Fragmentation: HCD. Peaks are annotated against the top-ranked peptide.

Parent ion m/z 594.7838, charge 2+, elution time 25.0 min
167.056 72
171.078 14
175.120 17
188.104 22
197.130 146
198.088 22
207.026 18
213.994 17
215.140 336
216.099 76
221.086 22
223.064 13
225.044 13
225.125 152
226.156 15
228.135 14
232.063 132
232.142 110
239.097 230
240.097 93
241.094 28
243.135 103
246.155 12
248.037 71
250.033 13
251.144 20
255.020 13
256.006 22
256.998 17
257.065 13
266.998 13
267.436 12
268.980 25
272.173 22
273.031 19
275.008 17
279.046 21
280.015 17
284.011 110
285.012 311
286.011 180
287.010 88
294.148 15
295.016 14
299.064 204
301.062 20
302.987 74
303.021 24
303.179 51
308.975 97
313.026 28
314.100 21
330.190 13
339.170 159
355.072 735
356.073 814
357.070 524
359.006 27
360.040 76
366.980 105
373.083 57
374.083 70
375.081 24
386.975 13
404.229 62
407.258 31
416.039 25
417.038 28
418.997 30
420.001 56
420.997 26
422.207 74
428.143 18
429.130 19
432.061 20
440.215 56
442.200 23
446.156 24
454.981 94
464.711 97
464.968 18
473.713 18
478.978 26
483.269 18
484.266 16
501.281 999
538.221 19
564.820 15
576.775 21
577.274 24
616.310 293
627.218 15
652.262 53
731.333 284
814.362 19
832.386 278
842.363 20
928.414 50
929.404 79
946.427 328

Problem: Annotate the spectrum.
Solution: 175.120: y1 | 232.142: y2 | 303.179: y3 | 404.229: y4 | 501.281: y5 | 251.144: y5++ | 616.310: y6 | 731.333: y7 | 832.386: y8 | 946.427: y9 | 473.713: y9++ | 243.135: b2 | 483.269: y5-H2O | 928.414: y9-H2O | 929.404: y9-NH3 | 464.711: y9-H2O++ | 225.125: b2-H2O | 339.170: b3-H2O | 440.215: b4-H2O | 215.140: a2 | 446.156: internal-NTDD

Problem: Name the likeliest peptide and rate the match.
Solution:
  ELNTDDPTAGR (confident)

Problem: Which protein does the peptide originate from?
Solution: Casein kinase I isoform gamma-3 (CSNK1G3, Q9Y6M4), residues 402 to 412.